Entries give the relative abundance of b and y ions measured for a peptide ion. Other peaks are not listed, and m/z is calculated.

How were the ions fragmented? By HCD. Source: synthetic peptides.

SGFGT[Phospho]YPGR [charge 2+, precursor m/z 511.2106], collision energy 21
145.061: 80 "b2"
175.119: 30 "y1"
232.140: 40 "y2"
292.129: 240 "b3"
329.193: 529 "y3"
349.151: 120 "b4"
439.184: 999 "y7++"
467.695: 260 "y8++"
492.257: 370 "y4"
530.165: 10 "b5"
673.271: 70 "y5"
730.292: 519 "y6"
877.360: 90 "y7"
934.382: 10 "y8"

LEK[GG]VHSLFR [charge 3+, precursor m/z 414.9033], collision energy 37
175.119: 280 "y1"
243.134: 70 "b2"
322.187: 140 "y2"
330.185: 270 "y5++"
379.719: 60 "y6++"
435.271: 190 "y3"
500.788: 50 "y7++"
522.303: 809 "y4"
565.309: 20 "y8++"
659.362: 999 "y5"
758.431: 539 "y6"

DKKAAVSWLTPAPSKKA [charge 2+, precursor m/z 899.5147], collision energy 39
218.150: 490 "y2"
244.129: 310 "b2"
346.245: 210 "y3"
372.224: 140 "b3"
433.277: 110 "y4"
443.261: 320 "b4"
514.298: 230 "b5"
530.330: 999 "y5"
601.367: 160 "y6"
613.367: 190 "b6"
698.420: 689 "y7"
700.399: 60 "b7"
799.467: 270 "y8"
912.551: 90 "y9"
999.562: 90 "b9"
1098.631: 100 "y10"
1185.663: 180 "y11"
1284.731: 90 "y12"
1355.768: 100 "y13"

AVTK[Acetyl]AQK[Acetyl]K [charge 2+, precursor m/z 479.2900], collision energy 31
147.113: 100 "y1"
171.113: 210 "b2"
272.160: 210 "b3"
317.218: 180 "y2"
343.713: 100 "y5++"
394.237: 250 "y6++"
442.266: 20 "b4"
445.277: 599 "y3"
513.303: 20 "b5"
516.314: 999 "y4"
641.362: 30 "b6"
686.420: 350 "y5"
787.467: 430 "y6"

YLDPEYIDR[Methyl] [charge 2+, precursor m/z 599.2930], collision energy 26
189.135: 50 "y1"
277.155: 330 "b2"
304.162: 30 "y2"
392.182: 380 "b3"
403.706: 410 "y6++"
417.246: 60 "y3"
461.219: 240 "y7++"
580.309: 110 "y4"
618.277: 20 "b5"
709.352: 60 "y5"
806.404: 999 "y6"
921.431: 799 "y7"
1034.515: 70 "y8"

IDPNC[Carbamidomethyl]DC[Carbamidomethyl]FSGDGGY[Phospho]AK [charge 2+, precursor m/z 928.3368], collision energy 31
147.113: 30 "y1"
218.150: 80 "y2"
461.180: 30 "y3"
518.201: 30 "y4"
575.223: 360 "y5"
690.249: 100 "y6"
708.733: 40 "y12++"
747.271: 240 "y7"
765.755: 40 "y13++"
814.281: 999 "y14++"
834.303: 310 "y8"
981.371: 170 "y9"
1141.402: 110 "y10"
1256.429: 130 "y11"
1416.460: 100 "y12"

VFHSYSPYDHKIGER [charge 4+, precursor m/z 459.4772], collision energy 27
175.119: 60 "y1"
247.144: 20 "b2"
304.162: 70 "y2"
361.183: 140 "y3"
370.214: 420 "y6++"
372.193: 320 "y9+++"
384.203: 70 "b3"
401.204: 30 "y10+++"
409.695: 30 "b7++"
427.728: 170 "y7++"
454.547: 20 "b11+++"
471.235: 30 "b4"
474.267: 230 "y4"
509.259: 320 "y8++"
530.255: 180 "y13+++"
557.786: 999 "y9++"
579.278: 190 "y14+++"
601.302: 250 "y10++"
602.362: 110 "y5"
634.298: 30 "b5"
721.330: 150 "b6"
726.349: 180 "y12++"
739.421: 70 "y6"
854.448: 30 "y7"

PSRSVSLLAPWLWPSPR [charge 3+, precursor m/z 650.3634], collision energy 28
175.119: 30 "y1"
228.632: 30 "y4++"
272.172: 50 "y2"
307.666: 20 "b6++"
321.672: 40 "y5++"
359.204: 40 "y3"
364.208: 120 "b7++"
420.751: 220 "b8++"
456.257: 869 "y4"
471.253: 20 "y7++"
504.795: 180 "b10++"
519.780: 769 "y8++"
527.294: 30 "b5"
555.298: 130 "y9++"
597.835: 120 "b11++"
614.326: 50 "b6"
642.336: 749 "y5"
654.377: 100 "b12++"
727.410: 300 "b7"
747.417: 40 "b13++"
755.420: 450 "y6"
795.943: 20 "b14++"
840.494: 300 "b8"
911.531: 999 "b9"
941.499: 160 "y7"
1038.552: 689 "y8"
1109.589: 70 "y9"
1194.663: 80 "b11"
1307.747: 90 "b12"

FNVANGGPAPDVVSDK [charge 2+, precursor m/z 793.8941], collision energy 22
147.113: 59 "y1"
262.119: 999 "b2"
349.172: 764 "y3"
361.187: 940 "b3"
432.224: 529 "b4"
448.240: 353 "y4"
546.267: 353 "b5"
547.309: 118 "y5"
603.289: 176 "b6"
613.804: 118 "y13++"
660.310: 235 "b7"
663.338: 529 "y14++"
720.360: 59 "y15++"
759.388: 764 "y7"
828.400: 176 "b9"
927.478: 940 "y9"
984.500: 470 "y10"
1041.521: 705 "y11"
1139.548: 118 "b12"
1155.564: 705 "y12"
1226.601: 588 "y13"
1238.616: 176 "b13"
1325.648: 118 "b14"

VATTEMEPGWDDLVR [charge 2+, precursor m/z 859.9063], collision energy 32
171.113: 100 "b2"
175.119: 60 "y1"
272.160: 30 "b3"
274.187: 20 "y2"
387.271: 80 "y3"
479.243: 50 "y8++"
502.298: 80 "y4"
617.325: 50 "y5"
633.291: 20 "b6"
803.405: 20 "y6"
860.426: 100 "y7"
957.479: 999 "y8"
1086.521: 180 "y9"
1217.562: 240 "y10"
1346.604: 90 "y11"
1447.652: 60 "y12"
1548.700: 20 "y13"

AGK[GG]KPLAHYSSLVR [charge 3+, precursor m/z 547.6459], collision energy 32
129.066: 40 "b2"
175.119: 140 "y1"
274.187: 20 "y2"
371.204: 330 "b3"
387.271: 20 "y3"
431.233: 330 "y7++"
459.269: 220 "b8++"
466.751: 120 "y8++"
474.303: 130 "y4"
499.299: 40 "b4"
523.293: 70 "y9++"
540.801: 100 "b9++"
561.336: 719 "y5"
571.819: 539 "y10++"
584.317: 20 "b10++"
627.833: 30 "b11++"
635.867: 350 "y11++"
684.375: 30 "b12++"
709.436: 70 "b6"
724.399: 999 "y6"
733.909: 10 "b13++"
756.936: 60 "y12++"
780.473: 140 "b7"
785.447: 50 "y13++"
861.458: 180 "y7"
917.532: 40 "b8"
932.495: 130 "y8"
1045.579: 50 "y9"
1142.632: 120 "y10"

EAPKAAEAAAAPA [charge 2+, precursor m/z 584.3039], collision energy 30
187.108: 999 "y2"
201.087: 20 "b2"
258.145: 70 "y3"
384.698: 20 "b8++"
420.217: 70 "b9++"
455.735: 50 "b10++"
497.272: 20 "b5"
568.309: 40 "b6"
768.389: 30 "b8"
839.426: 70 "b9"
910.463: 70 "b10"
981.500: 200 "b11"